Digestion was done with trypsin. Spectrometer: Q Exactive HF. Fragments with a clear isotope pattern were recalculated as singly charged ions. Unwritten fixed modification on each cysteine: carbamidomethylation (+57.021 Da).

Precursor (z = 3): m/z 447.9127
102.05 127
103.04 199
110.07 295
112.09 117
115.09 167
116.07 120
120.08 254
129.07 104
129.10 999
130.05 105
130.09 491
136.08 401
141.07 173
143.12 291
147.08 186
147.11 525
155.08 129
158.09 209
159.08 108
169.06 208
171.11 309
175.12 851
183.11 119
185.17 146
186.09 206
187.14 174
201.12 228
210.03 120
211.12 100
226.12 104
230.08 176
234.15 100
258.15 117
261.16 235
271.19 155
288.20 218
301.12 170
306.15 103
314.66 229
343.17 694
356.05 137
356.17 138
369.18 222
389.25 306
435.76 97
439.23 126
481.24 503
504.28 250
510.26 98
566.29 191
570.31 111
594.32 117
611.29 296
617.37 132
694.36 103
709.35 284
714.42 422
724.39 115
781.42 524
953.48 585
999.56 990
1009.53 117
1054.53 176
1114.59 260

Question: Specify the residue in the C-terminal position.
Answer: Arginine, written R.

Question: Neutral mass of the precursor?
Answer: Neutral mass: 1340.716 Da; formula: (m/z − 1.00728) × 3.

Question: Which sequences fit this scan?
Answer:
  ARDERPLDTIR (confidence 99%)

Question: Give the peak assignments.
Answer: 999.56 is y8; 175.12 is y1; 343.17 is b3; 953.48 is b8; 714.42 is y6; 389.25 is y3; 611.29 is b5-NH3; 1114.59 is y9; 504.28 is y4; 314.66 is b5++; 288.20 is y2; 158.09 is y1-NH3; 1054.53 is b9; 617.37 is y5; 102.05 is immonium E; 112.09 is immonium R-NH3; 306.15 is b5-NH3++; 211.12 is b2-NH3; 435.76 is y7++